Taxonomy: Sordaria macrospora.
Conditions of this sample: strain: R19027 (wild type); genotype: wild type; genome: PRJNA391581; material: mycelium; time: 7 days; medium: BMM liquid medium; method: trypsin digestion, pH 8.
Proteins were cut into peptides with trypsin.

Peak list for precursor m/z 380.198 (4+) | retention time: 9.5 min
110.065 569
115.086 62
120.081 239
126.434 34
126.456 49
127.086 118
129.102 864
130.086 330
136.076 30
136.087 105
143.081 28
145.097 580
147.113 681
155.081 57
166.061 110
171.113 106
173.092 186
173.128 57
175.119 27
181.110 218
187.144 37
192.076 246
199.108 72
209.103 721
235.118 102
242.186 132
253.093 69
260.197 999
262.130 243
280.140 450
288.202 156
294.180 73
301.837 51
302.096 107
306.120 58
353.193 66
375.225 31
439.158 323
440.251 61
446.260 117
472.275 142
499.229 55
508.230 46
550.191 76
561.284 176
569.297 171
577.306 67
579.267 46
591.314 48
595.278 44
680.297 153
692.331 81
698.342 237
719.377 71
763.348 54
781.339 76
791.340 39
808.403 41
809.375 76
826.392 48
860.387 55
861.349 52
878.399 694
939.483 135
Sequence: TAAHPTLQHDADLK 0.99
Formula: C65H104N20O22
Species: Sordaria macrospora
Measured neutral mass: 1516.763 Da
Order taken from the database: T1-A2, A3-H4, P5-T6
Interpreted peaks: 147.113 (y1 +K), 260.197 (y2 +L), 375.225 (y3 +D), 446.260 (y4 +A), 561.284 (y5 +D), 698.342 (y6 +H), 826.392 (y7 +Q), 939.483 (y8 +L), 569.297 (y10(2+) +PT), 173.092 (b2 +TA), 129.102 (y1-18), 130.086 (y1-17), 242.186 (y2-18), 808.403 (y7-18), 809.375 (y7-17), 155.081 (b2-18), 145.097 (a2), 280.140 (internal AAH), 302.096 (internal DAD), 439.158 (internal HDAD), 440.251 (internal PTLQ), 577.306 (internal PTLQH), 692.331 (internal PTLQHD)